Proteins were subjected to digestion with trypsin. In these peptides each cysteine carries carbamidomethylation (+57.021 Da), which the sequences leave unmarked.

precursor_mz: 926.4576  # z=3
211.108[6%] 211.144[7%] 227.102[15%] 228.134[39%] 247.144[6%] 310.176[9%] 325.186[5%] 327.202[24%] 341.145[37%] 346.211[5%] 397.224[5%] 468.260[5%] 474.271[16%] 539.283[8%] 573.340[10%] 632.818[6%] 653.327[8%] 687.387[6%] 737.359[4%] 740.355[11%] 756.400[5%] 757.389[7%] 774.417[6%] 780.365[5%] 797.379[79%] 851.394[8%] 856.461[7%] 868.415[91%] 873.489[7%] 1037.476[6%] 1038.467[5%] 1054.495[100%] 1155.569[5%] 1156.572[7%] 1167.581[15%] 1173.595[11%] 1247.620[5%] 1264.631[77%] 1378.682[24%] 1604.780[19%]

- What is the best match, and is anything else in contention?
  1. VQVFVNSVEGNPENPLWAGSNTQYK (99%)

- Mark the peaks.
  211.108 = b2-NH3+, 211.144 = internal PL, 227.102 = internal PE, 228.134 = b2+, 247.144 = internal VF, 310.176 = y2+, 325.186 = internal NPL, 327.202 = b3+, 341.145 = internal NPE, 346.211 = internal VFV, 397.224 = internal PLW, 468.260 = internal PLWA, 474.271 = b4+, 539.283 = y4+, 573.340 = b5+, 632.818 = y11++, 653.327 = y5+, 687.387 = b6+, 737.359 = internal PENPLW, 740.355 = y6+, 756.400 = b7-H2O+, 757.389 = b7-NH3+, 774.417 = b7+, 797.379 = y7+, 851.394 = y8-NH3+, 856.461 = b8-NH3+, 868.415 = y8+, 873.489 = b8+, 1037.476 = y9-NH3+, 1054.495 = y9+, 1155.569 = b11-H2O+, 1156.572 = b11-NH3+, 1167.581 = y10+, 1173.595 = b11+, 1247.620 = y11-NH3+, 1264.631 = y11+, 1378.682 = y12+, 1604.780 = y14+

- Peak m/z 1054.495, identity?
  The m/z 1054.495 peak is y9+, meaning the last 9 residues (WAGSNTQYK), charge 1+.

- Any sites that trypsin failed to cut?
  No missed cleavages.

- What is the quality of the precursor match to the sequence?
  Computed m/z 926.4558, giving +1.9 ppm error.

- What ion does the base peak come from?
  The peak at m/z 1054.495 belongs to y9+, i.e. the last 9 residues (WAGSNTQYK), charge 1+.